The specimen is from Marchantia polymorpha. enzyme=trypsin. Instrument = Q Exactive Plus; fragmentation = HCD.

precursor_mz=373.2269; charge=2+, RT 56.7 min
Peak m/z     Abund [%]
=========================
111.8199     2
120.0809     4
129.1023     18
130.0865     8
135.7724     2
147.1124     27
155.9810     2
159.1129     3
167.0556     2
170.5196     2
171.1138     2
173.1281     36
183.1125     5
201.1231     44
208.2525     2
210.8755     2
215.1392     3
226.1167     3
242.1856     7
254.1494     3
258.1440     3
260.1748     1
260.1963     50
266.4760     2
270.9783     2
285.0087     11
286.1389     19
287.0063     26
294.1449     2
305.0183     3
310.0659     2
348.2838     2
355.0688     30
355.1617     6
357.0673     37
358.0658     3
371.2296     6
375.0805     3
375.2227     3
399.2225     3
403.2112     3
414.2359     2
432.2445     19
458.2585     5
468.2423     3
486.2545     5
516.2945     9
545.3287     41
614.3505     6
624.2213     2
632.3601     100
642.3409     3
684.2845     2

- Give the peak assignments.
  y1 +K 147.1124
y2 +L 260.1963
y3 +D 375.2227
y4 +G 432.2445
y5 +L 545.3287
y6 +S 632.3601
b2 +IS 201.1231
b4 +LG 371.2296
b5 +D 486.2545
y1-H2O 129.1023
y1-NH3 130.0865
y2-H2O 242.1856
y4-H2O 414.2359
y6-H2O 614.3505
b2-H2O 183.1125
b5-H2O 468.2423
a2 173.1281
a5 458.2585
internal LG 171.1138
internal SLG 258.1440
internal LGD 286.1389
internal LGDL 399.2225

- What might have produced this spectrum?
  ISLGDLK
ID confidence: firm, 99%

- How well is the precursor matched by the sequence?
  The calculated m/z comes out at 373.2264, for an error of +1.5 ppm.

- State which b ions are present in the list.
  b2, b4 and b5.

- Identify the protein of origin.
  Uncharacterized protein (AXG93_1626s1070, A0A176W7N7), residues 303 to 309.

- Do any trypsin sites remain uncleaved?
  No.